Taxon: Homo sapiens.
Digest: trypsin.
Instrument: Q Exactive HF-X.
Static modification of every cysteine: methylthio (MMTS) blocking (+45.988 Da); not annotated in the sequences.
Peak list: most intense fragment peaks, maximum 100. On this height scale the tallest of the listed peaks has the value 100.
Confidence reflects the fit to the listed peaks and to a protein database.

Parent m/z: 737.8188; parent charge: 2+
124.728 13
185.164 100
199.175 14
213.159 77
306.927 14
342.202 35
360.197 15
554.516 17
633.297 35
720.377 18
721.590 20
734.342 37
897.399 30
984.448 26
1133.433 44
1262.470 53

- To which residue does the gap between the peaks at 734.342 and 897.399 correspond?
  Spacing 163.057 -> tyrosine (Y), residue mass 163.063.

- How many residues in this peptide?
  Length: 13 residues.

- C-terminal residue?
  Arginine (R)

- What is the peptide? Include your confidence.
  VIECSYTSADGQR
Confidence in the match: very high

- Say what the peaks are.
  360.20 y3, 633.30 y6, 734.34 y7, 897.40 y8, 984.45 y9, 1133.43 y10, 1262.47 y11, 213.16 b2, 342.20 b3, 185.16 a2

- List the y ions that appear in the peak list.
  y3, y6, y7, y8, y9, y10 and y11.